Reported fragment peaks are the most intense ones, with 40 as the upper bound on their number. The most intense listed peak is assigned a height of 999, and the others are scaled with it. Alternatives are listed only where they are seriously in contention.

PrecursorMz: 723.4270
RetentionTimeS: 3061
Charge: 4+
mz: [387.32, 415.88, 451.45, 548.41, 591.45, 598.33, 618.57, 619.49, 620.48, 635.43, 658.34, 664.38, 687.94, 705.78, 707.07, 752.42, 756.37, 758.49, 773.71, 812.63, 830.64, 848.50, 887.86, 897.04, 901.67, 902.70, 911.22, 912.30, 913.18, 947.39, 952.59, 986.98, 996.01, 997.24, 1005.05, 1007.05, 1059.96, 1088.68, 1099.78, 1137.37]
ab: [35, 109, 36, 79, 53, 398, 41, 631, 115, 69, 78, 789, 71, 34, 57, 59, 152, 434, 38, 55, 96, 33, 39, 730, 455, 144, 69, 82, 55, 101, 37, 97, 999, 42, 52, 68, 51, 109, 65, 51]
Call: (tmtpro)-SVGAPGGAPTPALGPSAPQK(tmtpro)PLRR
Reliability: strong
PTMs: a TMTpro tag on the N-terminus and a TMTpro tag on K20
Calculated monoisotopic mass: 2889.6798 Da
Backbone bonds with an ion: 8 of 23
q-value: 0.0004
From protein: NHS-like protein 3 (NHSL3, Q9P206)
Protein's organism: Homo sapiens
Observed mass: 2889.679 Da
Identified fragments: 756.37 (y11++), 897.04 (y14++), 598.33 (y14+++), 947.39 (y15++), 996.01 (y16++), 664.38 (y16+++), 1059.96 (y18++), 758.49 (y20+++), 548.41 (b3), 619.49 (b4), 773.71 (b6), 830.64 (b7), 415.88 (b7++), 901.67 (b8), 1099.78 (b10), 986.98 (y16-H2O++), 620.48 (b4 isotope), 902.70 (b8 isotope)

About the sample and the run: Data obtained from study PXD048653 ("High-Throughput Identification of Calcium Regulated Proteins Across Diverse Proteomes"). Sample source (organism): Homo sapiens. The sample: strain: HEK293T; material: cell lysate, soluble fraction after heating; treatment: thermal gradient 42-62 °C (PISA). Proteins were subjected to digestion with trypsin. Fragmentation by CID; spectra measured on Orbitrap Eclipse. Fragment masses are of low resolution, good to about 0.5 m/z.